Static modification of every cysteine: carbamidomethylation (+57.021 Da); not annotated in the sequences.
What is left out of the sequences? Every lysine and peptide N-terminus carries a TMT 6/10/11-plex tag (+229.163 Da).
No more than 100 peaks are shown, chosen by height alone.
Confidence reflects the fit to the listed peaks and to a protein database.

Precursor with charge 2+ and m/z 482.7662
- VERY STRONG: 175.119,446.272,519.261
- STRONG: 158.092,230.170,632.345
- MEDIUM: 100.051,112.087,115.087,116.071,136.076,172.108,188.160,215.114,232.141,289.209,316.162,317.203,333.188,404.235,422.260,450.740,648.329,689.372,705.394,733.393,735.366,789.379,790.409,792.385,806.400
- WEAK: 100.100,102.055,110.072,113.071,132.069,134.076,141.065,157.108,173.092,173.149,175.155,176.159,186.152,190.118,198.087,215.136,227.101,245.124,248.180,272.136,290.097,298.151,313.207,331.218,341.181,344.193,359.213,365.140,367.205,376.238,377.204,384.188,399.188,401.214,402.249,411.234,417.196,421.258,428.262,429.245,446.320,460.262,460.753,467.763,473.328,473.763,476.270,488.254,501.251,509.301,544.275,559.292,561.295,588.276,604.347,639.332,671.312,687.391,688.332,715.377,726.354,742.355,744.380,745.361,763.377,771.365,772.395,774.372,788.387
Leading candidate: SSDLTGR
Confidence: 0.99
Formula: C36[13C]4H70N11[15N]O15; Calculated monoisotopic mass: 963.5188 Da; Error: -1.0 ppm; Intensity explained: 66%; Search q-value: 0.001; Neutral mass: 963.518 Da; Cleavage: one end was not made by the enzyme; Residues whose order the peaks leave open: none
Assigned peaks: 112.087 (imm R-NH3), 157.108 (y1-H2O), 158.092 (y1-NH3), 175.119 (y1), 215.114 (y2-NH3), 230.170 (intact tag), 232.141 (y2), 289.209 (a1), 316.162 (y3-NH3), 317.203 (b1), 333.188 (y3), 376.238 (a2), 404.235 (b2), 417.196 (int SDLT), 428.262 (y4-H2O), 429.245 (y4-NH3), 446.272 (y4), 473.763 (p-H2O 2+), 501.251 (b3-H2O), 519.261 (b3), 544.275 (y5-NH3), 561.295 (y5), 604.347 (a4), 632.345 (b4), 648.329 (y6), 705.394 (a5), 715.377 (b5-H2O), 733.393 (b5), 790.409 (b6)

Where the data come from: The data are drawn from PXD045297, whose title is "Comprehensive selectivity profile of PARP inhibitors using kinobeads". Sample: Homo sapiens. The sample: material: lysate mix of HEK293, K-562, HepG2 cells and placenta; method: kinobeads pull-down, TMT labelled. The proteins underwent trypsin digestion.